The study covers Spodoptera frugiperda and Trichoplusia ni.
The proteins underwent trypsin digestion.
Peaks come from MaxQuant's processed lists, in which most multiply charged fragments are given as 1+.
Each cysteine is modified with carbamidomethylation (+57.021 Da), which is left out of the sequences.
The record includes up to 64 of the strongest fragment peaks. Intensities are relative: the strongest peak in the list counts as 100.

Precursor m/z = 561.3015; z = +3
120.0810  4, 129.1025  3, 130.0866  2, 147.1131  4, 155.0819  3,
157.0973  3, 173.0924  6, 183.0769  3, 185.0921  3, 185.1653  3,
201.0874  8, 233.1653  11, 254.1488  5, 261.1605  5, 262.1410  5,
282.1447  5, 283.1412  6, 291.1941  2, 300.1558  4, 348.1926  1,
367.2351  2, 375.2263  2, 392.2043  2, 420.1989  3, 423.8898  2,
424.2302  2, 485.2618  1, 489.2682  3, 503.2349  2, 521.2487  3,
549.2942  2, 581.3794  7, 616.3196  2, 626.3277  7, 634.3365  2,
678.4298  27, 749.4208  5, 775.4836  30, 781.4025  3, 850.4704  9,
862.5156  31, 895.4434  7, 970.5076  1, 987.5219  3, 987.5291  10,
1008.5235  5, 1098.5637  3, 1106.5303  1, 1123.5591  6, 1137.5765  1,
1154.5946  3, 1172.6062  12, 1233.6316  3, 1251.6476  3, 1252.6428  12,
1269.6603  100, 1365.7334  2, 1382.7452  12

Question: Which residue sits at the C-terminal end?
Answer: Lysine (K).

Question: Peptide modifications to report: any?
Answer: No modifications to list.

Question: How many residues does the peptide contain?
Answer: Length: 15 residues.

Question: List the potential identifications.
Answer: EAVLPGQHTIFNLDK
Chance of being right: 99%

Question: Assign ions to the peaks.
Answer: 120.0810 [F immonium], 129.1025 [y1-H2O], 130.0866 [y1-NH3], 147.1131 [y1], 155.0819 [internal PG], 173.0924 [a2], 183.0769 [b2-H2O], 201.0874 [b2], 233.1653 [internal IF-CO], 261.1605 [internal IF], 262.1410 [y2], 282.1447 [b3-H2O], 283.1412 [internal PGQ], 300.1558 [b3], 367.2351 [internal VLPG], 375.2263 [y3], 420.1989 [internal PGQH], 485.2618 [y8-H2O++], 489.2682 [y4], 521.2487 [internal PGQHT], 626.3277 [y11-H2O++], 634.3365 [internal PGQHTI], 749.4208 [y6], 850.4704 [y7], 970.5076 [y8-NH3], 987.5291 [y8], 1098.5637 [y9-NH3], 1154.5946 [y10-H2O], 1172.6062 [y10], 1251.6476 [y11-H2O], 1252.6428 [y11-NH3], 1269.6603 [y11], 1382.7452 [y12]

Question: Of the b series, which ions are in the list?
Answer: b2 and b3.

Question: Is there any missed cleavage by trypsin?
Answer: It has none.